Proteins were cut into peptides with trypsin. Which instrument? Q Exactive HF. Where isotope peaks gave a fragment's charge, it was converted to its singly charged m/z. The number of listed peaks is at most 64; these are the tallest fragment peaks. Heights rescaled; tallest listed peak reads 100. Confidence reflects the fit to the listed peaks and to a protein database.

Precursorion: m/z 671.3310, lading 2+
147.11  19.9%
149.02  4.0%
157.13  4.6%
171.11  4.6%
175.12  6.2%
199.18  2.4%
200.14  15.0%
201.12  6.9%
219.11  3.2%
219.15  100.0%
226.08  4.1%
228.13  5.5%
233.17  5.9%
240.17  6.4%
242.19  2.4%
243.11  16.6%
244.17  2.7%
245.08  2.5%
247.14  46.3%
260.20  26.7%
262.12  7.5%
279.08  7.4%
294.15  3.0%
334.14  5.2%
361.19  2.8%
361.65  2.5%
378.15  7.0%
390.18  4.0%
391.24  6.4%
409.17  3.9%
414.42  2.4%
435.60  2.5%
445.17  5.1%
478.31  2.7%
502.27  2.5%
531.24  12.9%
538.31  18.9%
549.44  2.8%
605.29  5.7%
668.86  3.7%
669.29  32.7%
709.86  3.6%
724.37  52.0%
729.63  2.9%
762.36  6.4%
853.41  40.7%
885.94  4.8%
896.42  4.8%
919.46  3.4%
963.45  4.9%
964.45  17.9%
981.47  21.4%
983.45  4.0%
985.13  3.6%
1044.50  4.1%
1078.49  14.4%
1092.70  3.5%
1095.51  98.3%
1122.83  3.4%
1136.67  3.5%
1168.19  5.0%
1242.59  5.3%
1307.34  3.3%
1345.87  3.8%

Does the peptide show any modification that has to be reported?
None to report.

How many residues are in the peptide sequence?
The peptide has 11 residues.

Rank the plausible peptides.
VFNQEGEFMLK 99%

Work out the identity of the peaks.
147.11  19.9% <y1>
149.02  4.0% <?>
157.13  4.6% <?>
171.11  4.6% <?>
175.12  6.2% <?>
199.18  2.4% <?>
200.14  15.0% <?>
201.12  6.9% <?>
219.11  3.2% <?>
219.15  100.0% <a2>
226.08  4.1% <?>
228.13  5.5% <?>
233.17  5.9% <?>
240.17  6.4% <?>
242.19  2.4% <y2-H2O>
243.11  16.6% <internal NQ>
244.17  2.7% <?>
245.08  2.5% <?>
247.14  46.3% <b2>
260.20  26.7% <y2>
262.12  7.5% <internal FN>
279.08  7.4% <?>
294.15  3.0% <?>
334.14  5.2% <internal GEF>
361.19  2.8% <b3>
361.65  2.5% <?>
378.15  7.0% <?>
390.18  4.0% <internal FNQ>
391.24  6.4% <y3>
409.17  3.9% <?>
414.42  2.4% <?>
435.60  2.5% <?>
445.17  5.1% <?>
478.31  2.7% <?>
502.27  2.5% <?>
531.24  12.9% <?>
538.31  18.9% <y4>
549.44  2.8% <?>
605.29  5.7% <?>
668.86  3.7% <?>
669.29  32.7% <?>
709.86  3.6% <?>
724.37  52.0% <y6>
729.63  2.9% <?>
762.36  6.4% <?>
853.41  40.7% <y7>
885.94  4.8% <?>
896.42  4.8% <?>
919.46  3.4% <?>
963.45  4.9% <?>
964.45  17.9% <y8-NH3>
981.47  21.4% <y8>
983.45  4.0% <?>
985.13  3.6% <?>
1044.50  4.1% <?>
1078.49  14.4% <y9-NH3>
1092.70  3.5% <?>
1095.51  98.3% <y9>
1122.83  3.4% <?>
1136.67  3.5% <?>
1168.19  5.0% <?>
1242.59  5.3% <y10>
1307.34  3.3% <?>
1345.87  3.8% <?>

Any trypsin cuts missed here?
Zero.

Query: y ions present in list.
y1, y2, y3, y4, y6, y7, y8, y9 and y10.

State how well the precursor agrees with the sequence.
Calc. m/z 671.3290, error +3.0 ppm.

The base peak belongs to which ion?
At m/z 219.15: a2, corresponding to the first 2 residues (VF), charge 1+, minus CO.